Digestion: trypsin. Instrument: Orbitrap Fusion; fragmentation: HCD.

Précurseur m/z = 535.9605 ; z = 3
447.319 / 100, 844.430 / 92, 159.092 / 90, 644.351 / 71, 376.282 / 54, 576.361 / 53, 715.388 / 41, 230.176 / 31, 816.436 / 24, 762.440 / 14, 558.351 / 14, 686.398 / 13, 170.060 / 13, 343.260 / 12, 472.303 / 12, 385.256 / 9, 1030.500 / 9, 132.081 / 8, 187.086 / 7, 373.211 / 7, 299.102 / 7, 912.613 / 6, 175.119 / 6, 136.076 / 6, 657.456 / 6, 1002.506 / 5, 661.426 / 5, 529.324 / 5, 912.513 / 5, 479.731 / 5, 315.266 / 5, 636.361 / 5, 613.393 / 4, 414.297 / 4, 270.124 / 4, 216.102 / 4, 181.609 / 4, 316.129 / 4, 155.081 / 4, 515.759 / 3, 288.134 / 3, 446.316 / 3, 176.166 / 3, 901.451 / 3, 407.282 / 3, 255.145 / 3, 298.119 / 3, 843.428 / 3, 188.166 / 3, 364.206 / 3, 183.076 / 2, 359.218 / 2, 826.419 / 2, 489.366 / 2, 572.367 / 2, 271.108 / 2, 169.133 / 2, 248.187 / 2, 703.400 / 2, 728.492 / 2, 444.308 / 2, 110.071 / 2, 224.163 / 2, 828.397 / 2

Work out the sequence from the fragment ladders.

Converting the precursor at m/z 535.9605 (3+) to neutral mass gives 1604.860 Da.

The y-ion series, read from the C-terminus, with a start of 19.018 (water plus a proton):
y1 376.282: +357.264 = K(+229.16)
y2 447.319: +71.037 = A
y3 576.361: +129.042 = E
y4 762.440: +186.079 = W
Last y ion to whole peptide (MH+): 843.43 = a gap (residues unknown)

b ladder, starting at 1.007 for a proton, read from the N-terminus:
b1 343.260: +342.253 = L/I with the terminal +229.16
b2 472.303: +129.043 = E
b3 529.324: +57.021 = G
b4 644.351: +115.027 = D
b5 715.388: +71.037 = A
b6 844.430: +129.042 = E
b7 1030.500: +186.070 = W
Spacing between the final b ion and MH+ minus water: 557.36 = a gap (residues unknown)

Matched to [TMT6plex]-LEGDAEWEAK[TMT6plex], 1604.845 Da calc. Telling L from I takes more than these masses.

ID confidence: very high, 99%
Peak identities: y1+ (376.282), y2+ (447.319), y2++ (224.163), y3+ (576.361), y4+ (762.440), b1+ (343.260), b2+ (472.303), b3+ (529.324), b4+ (644.351), b5+ (715.388), b6+ (844.430), b7+ (1030.500), y3-H2O+ (558.351), y4-NH3++ (373.211), b6-H2O+ (826.419), a1+ (315.266), a2+ (444.308), a6+ (816.436), W immonium (159.092)